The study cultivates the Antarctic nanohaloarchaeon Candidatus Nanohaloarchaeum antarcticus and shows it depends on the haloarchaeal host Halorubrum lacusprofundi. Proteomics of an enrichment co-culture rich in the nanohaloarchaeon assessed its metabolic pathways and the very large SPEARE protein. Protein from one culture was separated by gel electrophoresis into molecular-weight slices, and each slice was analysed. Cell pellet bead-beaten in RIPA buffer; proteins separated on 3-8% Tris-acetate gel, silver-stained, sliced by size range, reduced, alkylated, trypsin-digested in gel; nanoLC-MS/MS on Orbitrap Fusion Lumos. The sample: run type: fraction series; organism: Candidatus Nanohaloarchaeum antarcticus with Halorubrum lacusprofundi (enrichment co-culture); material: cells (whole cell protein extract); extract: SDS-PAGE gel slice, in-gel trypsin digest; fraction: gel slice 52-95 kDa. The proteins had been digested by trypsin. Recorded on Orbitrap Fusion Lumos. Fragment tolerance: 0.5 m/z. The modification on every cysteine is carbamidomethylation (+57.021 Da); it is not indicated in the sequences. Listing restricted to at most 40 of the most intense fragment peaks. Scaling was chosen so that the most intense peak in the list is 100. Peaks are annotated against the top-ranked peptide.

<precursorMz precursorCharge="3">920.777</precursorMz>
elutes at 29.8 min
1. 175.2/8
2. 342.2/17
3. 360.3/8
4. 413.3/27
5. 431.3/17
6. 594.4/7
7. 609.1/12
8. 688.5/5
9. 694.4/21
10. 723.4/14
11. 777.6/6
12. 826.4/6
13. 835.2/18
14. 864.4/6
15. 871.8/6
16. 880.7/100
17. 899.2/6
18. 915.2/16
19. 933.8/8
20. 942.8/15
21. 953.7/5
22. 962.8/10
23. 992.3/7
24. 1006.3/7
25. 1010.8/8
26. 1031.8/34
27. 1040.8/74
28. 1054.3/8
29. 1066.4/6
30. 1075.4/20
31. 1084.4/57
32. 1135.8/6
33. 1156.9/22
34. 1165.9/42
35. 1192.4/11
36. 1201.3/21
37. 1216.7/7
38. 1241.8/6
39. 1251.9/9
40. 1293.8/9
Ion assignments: 175.2 is y(1) | 1216.7 is y(10) | 609.1 is y(10) 2+ | 835.2 is y(14) 2+ | 899.2 is y(15) 2+ | 942.8 is y(16) 2+ | 992.3 is y(17) 2+ | 1040.8 is y(18) 2+ | 694.4 is y(18) 3+ | 1084.4 is y(19) 2+ | 723.4 is y(19) 3+ | 1165.9 is y(20) 2+ | 777.6 is y(20) 3+ | 1201.3 is y(21) 2+ | 1251.9 is y(22) 2+ | 360.3 is b(3) | 431.3 is b(4) | 594.4 is b(5) | 1293.8 is b(23) 2+ | 1192.4 is y(21)-H2O 2+ | 342.2 is b(3)-H2O | 413.3 is b(4)-H2O | 933.8 is y(16)-H2O 2+ or y(16)-NH3 2+ | 1075.4 is b(10)-NH3 or y(19)-H2O 2+ | 1156.9 is y(20)-H2O 2+ or y(20)-NH3 2+ | 915.2 is p-H2O 3+
Candidate sequences:
1. (+42.01)-SETAYSPVSQHLSDIETAREEGRR, probability 0.90
Mods: acetylation on the N-terminus
Theoretical neutral mass: 2759.3111 Da
Intensity explained: 69%
Bonds covered: 11 of 23
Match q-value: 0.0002
Measured neutral mass: 2759.309 Da
Order not shown by the fragments: S1-E2, H11-D14, I15-R23